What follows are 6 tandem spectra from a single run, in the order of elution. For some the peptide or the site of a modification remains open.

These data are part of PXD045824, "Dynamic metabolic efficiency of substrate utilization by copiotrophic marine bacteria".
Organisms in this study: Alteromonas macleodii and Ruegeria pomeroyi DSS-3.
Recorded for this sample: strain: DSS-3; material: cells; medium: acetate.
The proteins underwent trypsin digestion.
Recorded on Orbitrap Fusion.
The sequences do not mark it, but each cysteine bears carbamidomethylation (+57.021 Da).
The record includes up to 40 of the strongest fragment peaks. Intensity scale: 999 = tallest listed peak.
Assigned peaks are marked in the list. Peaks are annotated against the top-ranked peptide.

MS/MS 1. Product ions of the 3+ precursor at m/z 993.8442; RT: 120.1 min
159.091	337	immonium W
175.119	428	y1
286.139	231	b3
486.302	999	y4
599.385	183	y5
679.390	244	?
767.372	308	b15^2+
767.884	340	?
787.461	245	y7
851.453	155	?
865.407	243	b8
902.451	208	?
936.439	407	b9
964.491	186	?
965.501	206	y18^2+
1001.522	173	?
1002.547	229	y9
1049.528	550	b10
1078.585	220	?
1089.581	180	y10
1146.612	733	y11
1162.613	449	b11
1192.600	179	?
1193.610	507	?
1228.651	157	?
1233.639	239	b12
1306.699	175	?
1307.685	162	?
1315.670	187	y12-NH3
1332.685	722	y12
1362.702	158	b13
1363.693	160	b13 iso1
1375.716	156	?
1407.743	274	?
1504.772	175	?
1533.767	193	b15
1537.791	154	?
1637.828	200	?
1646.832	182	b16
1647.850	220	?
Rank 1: DAVLAEHEALLAENGIWGSNTSTLPITR with an M+1 precursor (firm)
Molecular formula: C130H208N36O44; Intensity explained: 66%; Backbone bonds with an ion: 16 of 27

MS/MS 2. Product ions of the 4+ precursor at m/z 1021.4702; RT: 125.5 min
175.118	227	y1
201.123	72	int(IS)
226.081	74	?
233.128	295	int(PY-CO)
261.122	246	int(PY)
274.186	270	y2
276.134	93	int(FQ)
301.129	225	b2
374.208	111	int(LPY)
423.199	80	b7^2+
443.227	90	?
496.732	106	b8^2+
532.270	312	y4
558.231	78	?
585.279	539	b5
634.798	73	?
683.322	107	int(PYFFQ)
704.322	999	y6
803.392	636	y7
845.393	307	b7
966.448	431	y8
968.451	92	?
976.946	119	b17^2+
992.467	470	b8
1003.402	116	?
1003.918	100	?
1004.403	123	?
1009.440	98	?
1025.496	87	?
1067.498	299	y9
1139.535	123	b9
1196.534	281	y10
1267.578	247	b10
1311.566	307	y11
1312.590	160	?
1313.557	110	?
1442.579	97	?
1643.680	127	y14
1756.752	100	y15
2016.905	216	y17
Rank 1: HYVANPYFFQVDTAGNQLPYISNMDETYVGDEEVR with an M+1 precursor (firm)
Molecular formula: C183H261N45O60S; Intensity explained: 85%; Backbone bonds with an ion: 19 of 34

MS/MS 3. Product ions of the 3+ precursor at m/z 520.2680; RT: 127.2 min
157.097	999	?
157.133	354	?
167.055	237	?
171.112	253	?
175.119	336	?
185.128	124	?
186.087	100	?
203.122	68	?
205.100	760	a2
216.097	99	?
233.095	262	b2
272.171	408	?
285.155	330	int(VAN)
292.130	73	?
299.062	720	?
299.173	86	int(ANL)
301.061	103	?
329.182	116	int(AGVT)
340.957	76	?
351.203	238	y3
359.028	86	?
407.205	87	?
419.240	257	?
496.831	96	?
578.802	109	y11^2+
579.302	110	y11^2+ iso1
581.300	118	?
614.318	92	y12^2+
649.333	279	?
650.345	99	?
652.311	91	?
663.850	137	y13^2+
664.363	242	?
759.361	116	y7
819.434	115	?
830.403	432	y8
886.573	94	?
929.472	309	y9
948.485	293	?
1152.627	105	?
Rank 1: TMVANLVAGVTEGFK plus a sodium ion in place of a proton (+21.982 Da), site not determined (good)

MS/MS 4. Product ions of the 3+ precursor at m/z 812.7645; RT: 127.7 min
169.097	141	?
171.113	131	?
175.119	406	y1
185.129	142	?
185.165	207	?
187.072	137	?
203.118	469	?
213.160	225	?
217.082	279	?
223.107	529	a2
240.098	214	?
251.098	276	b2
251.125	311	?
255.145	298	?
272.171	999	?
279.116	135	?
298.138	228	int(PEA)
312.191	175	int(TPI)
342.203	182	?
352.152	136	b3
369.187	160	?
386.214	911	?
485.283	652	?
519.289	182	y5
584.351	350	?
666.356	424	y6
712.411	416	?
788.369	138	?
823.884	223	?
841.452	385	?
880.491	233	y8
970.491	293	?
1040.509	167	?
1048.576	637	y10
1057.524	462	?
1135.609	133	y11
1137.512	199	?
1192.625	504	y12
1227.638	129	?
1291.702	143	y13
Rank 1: SYTPITPEALAVGSPATIFAATTR with an M+1 precursor (good)
Molecular formula: C110H175N27O35; Intensity explained: 32%; Backbone bonds with an ion: 10 of 23

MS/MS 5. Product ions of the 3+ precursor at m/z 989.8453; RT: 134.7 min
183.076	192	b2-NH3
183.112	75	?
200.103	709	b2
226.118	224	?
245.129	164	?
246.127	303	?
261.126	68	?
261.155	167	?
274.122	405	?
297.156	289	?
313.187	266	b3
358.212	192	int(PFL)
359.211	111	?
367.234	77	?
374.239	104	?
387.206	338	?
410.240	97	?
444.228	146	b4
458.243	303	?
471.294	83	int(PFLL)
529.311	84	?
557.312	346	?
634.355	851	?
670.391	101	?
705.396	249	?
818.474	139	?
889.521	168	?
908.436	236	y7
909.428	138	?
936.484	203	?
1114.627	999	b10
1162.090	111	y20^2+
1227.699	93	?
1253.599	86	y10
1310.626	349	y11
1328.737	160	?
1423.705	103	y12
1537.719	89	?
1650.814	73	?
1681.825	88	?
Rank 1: AQLMTVPFLLTAEQIGPTFPEEYKDK with an M+1 precursor (good)
Molecular formula: C137H212N30O41S; Intensity explained: 39%; Backbone bonds with an ion: 9 of 25

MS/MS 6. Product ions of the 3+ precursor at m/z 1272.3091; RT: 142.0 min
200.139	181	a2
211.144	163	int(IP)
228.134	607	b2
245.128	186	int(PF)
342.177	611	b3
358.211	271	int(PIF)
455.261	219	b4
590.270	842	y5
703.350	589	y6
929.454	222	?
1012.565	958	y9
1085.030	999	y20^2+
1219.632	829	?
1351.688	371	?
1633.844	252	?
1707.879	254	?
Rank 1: NLNIPGTPIFM(+15.99)NAPFPPLDDQFGASEPLVIGPTCR with an M+3 precursor (tentative) / NLNIP(+15.99)GTPIFMNAPFPPLDDQFGASEPLVIGPTCR with an M+3 precursor (speculative)
Positional isomers that this scan does not fully resolve.